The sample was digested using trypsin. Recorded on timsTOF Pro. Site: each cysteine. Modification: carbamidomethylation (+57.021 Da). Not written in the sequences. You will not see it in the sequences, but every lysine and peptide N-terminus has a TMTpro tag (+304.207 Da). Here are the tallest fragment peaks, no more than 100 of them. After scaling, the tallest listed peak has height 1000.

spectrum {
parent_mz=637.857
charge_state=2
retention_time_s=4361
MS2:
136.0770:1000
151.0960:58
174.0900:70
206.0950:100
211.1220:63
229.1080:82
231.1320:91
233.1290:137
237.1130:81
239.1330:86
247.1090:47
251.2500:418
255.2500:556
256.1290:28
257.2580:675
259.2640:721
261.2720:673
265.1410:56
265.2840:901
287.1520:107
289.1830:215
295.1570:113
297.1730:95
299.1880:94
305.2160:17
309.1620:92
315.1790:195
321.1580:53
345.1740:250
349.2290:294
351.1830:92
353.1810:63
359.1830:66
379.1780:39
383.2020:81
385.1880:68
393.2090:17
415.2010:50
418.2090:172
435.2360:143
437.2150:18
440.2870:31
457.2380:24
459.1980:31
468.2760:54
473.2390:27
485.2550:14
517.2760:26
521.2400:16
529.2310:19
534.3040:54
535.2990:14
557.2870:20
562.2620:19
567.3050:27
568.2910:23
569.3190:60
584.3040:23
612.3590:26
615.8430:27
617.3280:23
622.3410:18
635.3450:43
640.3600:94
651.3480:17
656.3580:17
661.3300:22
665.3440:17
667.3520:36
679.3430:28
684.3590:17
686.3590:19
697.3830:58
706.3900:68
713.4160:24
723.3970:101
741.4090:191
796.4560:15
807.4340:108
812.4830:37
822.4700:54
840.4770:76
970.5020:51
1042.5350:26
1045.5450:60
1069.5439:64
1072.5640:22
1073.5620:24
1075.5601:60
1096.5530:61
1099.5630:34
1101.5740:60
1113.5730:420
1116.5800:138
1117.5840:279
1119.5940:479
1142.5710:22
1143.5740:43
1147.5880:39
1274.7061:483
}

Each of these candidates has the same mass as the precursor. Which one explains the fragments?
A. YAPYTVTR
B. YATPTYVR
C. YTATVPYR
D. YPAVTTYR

Answer: C
Matched b and y ions: 2 for A, 4 for B, 10 for C and 2 for D.

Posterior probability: 99%
Marked peaks:
- imm(Y), 136.0770
- cleaved tag, 305.2160
- y2-NH3, 321.1580
- y3-NH3, 418.2090
- y3, 435.2360
- a1, 440.2870
- b1, 468.2760
- y4-NH3, 517.2760
- y4, 534.3040
- b2, 569.3190
- a3, 612.3590
- b3-H2O, 622.3410
- y5, 635.3450
- b3, 640.3600
- y6, 706.3900
- a4, 713.4160
- b4-H2O, 723.3970
- b4, 741.4090
- y7, 807.4340
- a5, 812.4830
- b5-H2O, 822.4700
- b5, 840.4770
- p, 1274.7061